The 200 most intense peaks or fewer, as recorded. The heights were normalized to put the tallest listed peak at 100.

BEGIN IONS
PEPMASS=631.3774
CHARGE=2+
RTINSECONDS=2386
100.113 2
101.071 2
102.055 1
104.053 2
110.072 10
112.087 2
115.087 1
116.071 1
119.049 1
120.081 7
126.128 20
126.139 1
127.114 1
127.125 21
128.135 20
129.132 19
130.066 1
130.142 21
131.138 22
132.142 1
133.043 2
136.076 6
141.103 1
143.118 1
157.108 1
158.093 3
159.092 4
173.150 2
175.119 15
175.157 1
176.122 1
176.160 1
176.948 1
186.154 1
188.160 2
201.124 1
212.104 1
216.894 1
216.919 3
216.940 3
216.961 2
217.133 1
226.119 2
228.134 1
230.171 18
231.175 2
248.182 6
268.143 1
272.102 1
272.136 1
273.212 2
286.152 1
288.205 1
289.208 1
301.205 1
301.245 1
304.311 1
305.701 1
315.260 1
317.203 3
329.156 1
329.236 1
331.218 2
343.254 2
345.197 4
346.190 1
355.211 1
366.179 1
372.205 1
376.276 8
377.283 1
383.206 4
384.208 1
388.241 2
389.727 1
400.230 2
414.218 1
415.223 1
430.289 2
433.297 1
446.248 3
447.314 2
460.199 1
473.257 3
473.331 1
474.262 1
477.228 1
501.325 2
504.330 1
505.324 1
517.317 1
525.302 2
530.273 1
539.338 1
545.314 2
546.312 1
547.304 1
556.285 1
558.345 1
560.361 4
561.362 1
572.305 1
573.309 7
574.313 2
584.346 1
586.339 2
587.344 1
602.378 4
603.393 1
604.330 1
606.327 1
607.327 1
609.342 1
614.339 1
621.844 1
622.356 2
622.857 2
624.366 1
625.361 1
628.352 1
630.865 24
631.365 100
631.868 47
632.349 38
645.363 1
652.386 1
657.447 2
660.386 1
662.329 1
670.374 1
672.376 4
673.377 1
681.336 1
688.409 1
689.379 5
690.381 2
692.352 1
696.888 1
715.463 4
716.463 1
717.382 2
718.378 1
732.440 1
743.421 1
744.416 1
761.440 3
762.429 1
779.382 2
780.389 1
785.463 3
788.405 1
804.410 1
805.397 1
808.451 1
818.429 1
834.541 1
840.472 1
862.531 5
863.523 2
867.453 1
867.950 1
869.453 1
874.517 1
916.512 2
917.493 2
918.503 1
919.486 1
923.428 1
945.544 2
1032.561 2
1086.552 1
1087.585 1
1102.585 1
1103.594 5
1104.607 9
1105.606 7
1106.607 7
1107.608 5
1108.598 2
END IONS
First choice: [TMT6plex]-SAITIFPQR (confidence 0.99)
Chemical formula: C55[13C]4H97N14[15N]O15 | Calculated mass: 1260.7393 Da | Mass error: +0.7 ppm | Intensity explained: 33% | From protein: Nitric oxide synthase 1 (Nos1, P29476) | Protein positions: 457-465 | Observed mass: 1260.740 Da | Order taken from the database: P7-Q8
Marked peaks: y1 (175.12), y3 (400.23), y4 (547.30), y5 (660.39), y6 (761.44), y7 (874.52), y8 (945.54), b1 (317.20), b2 (388.24), b3 (501.33), b4 (602.38), b5 (715.46), b6 (862.53), y1-18 (157.11), y1-17 (158.09), y2-17 (286.15), y3-17 (383.21), y4-17 (530.27), y6-18 (743.42), a1 (289.21), a3 (473.33), Imm-Q (101.07), Imm-R-17 (112.09), Imm-F (120.08), tag ion (230.17), reporter ion (126.13), reporter ion (127.13), reporter ion (128.14), reporter ion (129.13), reporter ion (130.14), reporter ion (131.14), reporter ion iso1 (132.14), y1 iso1 (176.12), tag ion iso1 (231.18), y3-17 iso1 (384.21), b5 iso1 (716.46)

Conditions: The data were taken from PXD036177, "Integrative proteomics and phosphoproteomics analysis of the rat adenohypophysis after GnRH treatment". Sample origin: Rattus norvegicus. Experimental condition: material: adenohypophysis; multiplexed conditions: negative control and GnRH (gonadorelin) treated. Protein cleavage by trypsin. Measured on Q Exactive HF (HCD).